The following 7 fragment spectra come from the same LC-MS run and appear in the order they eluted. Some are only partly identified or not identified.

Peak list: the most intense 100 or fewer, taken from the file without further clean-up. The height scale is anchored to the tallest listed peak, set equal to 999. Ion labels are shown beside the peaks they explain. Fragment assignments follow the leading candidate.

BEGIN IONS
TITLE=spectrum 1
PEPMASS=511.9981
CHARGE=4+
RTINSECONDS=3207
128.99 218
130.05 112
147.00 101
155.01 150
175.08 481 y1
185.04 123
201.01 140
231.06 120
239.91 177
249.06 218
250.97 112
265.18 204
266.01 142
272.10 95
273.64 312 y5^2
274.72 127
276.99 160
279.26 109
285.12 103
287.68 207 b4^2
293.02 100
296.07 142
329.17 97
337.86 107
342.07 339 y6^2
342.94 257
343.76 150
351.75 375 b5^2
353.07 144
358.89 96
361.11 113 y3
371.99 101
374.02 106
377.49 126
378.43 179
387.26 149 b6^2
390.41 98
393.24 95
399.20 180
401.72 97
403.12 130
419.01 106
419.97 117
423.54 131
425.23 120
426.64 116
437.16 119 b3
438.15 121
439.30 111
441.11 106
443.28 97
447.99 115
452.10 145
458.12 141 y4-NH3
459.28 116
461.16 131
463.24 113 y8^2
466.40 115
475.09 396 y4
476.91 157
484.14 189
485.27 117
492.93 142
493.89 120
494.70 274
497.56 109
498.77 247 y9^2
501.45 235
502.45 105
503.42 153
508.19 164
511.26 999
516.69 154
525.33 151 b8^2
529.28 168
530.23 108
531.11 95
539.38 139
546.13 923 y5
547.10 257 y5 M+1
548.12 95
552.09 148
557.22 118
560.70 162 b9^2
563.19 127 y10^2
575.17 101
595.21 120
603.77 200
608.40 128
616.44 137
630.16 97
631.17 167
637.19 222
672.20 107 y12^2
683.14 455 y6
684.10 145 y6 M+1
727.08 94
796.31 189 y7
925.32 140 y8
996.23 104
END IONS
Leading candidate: HQK[Carbamyl]HQAFEAELHANADR - medium, 75%; alternatively [Carbamyl]-HQKHQAFEAELHANADR - very low, 10%

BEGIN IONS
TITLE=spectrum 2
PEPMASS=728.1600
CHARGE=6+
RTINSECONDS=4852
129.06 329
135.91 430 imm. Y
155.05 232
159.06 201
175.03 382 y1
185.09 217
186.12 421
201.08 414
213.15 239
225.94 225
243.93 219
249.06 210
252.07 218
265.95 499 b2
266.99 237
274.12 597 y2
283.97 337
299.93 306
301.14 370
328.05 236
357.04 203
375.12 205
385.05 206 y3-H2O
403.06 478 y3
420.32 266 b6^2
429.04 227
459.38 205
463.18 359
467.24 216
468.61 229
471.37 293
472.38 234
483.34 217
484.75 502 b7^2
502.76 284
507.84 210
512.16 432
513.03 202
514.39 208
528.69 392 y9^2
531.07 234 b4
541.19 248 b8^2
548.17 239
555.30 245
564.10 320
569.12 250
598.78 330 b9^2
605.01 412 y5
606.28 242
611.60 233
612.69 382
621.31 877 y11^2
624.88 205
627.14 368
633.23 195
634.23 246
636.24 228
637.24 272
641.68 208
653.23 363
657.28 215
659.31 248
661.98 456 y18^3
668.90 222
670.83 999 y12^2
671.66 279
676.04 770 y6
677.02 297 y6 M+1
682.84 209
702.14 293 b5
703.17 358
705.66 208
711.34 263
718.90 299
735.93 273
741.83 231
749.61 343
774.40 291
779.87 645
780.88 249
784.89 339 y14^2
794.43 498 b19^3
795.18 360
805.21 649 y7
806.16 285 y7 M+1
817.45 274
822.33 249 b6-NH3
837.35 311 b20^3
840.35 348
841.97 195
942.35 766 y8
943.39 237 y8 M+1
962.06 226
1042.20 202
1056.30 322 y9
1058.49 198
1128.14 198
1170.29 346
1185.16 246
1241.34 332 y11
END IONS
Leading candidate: HQQHK[Carbamyl]HEIDSYDDRFQSADETGQDLVNANHEASDEVR - medium, 75%; alternatively [Carbamyl]-HQQHKHEIDSYDDRFQSADETGQDLVNANHEASDEVR - very low, 10%

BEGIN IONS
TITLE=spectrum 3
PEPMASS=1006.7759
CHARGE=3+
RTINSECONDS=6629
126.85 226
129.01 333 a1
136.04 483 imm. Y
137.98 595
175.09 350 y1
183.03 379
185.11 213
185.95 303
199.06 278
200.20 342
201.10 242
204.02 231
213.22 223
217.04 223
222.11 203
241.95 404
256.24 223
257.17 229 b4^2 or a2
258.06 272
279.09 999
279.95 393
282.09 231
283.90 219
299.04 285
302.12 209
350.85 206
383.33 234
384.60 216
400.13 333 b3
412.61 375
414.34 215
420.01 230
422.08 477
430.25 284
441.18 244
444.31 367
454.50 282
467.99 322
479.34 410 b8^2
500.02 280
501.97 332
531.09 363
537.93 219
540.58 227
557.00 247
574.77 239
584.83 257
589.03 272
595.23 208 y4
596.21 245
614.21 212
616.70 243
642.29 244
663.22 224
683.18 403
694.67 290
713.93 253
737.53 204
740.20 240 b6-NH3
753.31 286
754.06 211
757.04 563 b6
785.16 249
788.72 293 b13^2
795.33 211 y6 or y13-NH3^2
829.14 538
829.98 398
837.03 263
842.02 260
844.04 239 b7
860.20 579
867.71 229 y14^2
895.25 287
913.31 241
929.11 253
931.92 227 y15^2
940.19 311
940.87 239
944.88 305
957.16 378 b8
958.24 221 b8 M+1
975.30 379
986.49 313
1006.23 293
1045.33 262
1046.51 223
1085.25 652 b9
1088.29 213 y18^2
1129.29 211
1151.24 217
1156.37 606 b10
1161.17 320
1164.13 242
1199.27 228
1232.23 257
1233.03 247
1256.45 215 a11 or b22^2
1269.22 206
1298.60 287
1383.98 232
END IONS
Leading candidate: RQDLEDSLQAQQYFADAN[Deamidated]EAESWM[Oxidation]R - low, 50%; alternatively RQDLEDSLQAQQ[Deamidated]YFADANEAESWM[Oxidation]R - very low, 20%; alternatively RQDLEDSLQAQ[Deamidated]QYFADANEAESWM[Oxidation]R - very low, 15%

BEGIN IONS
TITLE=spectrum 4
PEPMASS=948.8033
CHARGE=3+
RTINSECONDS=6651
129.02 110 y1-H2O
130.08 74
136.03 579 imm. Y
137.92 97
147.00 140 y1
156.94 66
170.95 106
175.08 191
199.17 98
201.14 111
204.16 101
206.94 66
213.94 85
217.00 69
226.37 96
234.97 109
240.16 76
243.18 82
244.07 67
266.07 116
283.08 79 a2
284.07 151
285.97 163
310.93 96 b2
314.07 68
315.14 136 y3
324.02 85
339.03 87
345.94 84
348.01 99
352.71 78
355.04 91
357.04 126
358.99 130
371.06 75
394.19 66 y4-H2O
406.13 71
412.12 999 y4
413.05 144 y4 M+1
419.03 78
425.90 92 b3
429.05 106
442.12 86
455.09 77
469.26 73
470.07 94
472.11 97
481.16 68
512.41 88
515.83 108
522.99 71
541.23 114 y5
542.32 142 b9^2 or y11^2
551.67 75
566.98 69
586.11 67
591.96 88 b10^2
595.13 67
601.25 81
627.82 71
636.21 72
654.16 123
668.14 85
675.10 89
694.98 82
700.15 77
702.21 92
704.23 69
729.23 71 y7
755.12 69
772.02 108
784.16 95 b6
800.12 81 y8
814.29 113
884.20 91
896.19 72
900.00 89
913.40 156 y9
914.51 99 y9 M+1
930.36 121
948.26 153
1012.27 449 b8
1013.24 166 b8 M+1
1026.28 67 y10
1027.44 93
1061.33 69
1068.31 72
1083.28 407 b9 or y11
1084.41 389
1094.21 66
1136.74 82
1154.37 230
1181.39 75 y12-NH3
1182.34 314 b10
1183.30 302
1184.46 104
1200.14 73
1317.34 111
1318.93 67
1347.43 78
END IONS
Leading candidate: FYDRSDIDAVYVTTN[Deamidated]GIIATSEPPAK - medium, 70%; alternatively FYDR[Deamidated]SDIDAVYVTTNGIIATSEPPAK - very low, 10%

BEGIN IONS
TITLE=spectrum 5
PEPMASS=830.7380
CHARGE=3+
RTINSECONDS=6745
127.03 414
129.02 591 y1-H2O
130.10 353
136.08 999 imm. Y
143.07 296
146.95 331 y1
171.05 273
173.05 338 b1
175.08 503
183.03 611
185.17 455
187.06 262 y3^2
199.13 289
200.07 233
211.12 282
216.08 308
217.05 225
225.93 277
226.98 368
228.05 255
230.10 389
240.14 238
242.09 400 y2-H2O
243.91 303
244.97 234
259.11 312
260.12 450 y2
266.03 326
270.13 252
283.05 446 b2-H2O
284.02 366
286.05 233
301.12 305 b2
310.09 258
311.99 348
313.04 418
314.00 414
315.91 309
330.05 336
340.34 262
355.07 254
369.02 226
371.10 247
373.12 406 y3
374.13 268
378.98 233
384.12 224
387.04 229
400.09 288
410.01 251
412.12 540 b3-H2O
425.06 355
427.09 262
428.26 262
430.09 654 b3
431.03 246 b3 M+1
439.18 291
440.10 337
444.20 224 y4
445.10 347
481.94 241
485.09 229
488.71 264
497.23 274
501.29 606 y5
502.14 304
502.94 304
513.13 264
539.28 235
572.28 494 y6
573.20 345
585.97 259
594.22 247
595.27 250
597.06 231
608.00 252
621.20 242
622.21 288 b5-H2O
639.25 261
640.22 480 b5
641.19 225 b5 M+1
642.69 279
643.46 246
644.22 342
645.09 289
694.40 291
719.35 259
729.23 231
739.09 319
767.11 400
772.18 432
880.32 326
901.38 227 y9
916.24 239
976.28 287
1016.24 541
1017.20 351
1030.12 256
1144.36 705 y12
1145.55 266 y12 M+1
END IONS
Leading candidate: [Carbamyl]-EKEPIVDNTNYGADEEAAGALLK - medium, 80%; alternatively EK[Carbamyl]EPIVDNTNYGADEEAAGALLK - very low, 10%

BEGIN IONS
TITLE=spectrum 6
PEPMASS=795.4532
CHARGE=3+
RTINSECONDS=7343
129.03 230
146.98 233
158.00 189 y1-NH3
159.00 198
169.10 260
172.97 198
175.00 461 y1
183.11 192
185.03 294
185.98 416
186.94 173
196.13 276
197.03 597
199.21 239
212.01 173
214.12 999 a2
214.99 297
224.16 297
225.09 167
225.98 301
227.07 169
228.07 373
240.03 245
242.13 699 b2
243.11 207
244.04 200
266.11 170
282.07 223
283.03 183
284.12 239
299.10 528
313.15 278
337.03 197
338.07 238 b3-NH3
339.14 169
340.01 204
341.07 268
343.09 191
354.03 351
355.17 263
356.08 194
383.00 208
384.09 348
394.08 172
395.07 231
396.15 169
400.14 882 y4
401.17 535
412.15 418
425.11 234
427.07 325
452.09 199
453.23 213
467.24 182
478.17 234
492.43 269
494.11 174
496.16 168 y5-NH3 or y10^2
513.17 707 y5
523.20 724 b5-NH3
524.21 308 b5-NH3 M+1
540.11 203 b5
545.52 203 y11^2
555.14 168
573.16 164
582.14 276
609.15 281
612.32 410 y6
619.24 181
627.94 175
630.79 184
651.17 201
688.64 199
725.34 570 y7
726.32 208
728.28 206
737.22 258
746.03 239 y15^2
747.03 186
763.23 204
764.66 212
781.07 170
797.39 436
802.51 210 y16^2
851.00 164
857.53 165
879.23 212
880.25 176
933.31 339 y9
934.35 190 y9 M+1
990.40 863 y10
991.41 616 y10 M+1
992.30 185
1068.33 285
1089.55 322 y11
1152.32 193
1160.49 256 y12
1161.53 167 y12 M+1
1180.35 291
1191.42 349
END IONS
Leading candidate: QLINALQIN[Deamidated]NTAVGHALVLPAGR - low, 55%; alternatively QLINALQINN[Deamidated]TAVGHALVLPAGR - very low, 30%

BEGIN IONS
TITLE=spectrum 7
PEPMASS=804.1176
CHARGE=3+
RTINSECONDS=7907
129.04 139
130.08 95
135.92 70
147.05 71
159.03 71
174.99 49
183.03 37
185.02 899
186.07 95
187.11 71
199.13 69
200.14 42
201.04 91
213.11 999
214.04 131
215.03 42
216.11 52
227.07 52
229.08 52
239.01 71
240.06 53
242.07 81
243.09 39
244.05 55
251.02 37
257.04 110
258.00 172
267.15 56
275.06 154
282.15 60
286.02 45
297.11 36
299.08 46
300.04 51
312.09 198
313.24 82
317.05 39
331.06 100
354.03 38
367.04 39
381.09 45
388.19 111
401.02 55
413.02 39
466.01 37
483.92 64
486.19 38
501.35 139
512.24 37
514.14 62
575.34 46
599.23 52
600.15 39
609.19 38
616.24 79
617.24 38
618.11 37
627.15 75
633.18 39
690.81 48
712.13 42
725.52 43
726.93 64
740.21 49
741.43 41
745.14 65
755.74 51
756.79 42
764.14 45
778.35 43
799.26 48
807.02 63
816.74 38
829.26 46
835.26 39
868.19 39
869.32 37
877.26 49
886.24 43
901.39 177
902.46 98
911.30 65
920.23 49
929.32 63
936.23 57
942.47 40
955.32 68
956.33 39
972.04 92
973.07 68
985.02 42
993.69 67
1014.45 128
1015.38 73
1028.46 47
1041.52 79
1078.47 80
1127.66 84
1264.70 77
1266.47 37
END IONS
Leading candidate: unknown

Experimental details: The specimen is from Homo sapiens. Experimental condition: run type: fraction series; material: subcutaneous adipose tissue; fraction: gel slice 1. Digestion was done with trypsin. Instrument | Orbitrap Fusion Lumos. Fragment tolerance: 0.5 m/z.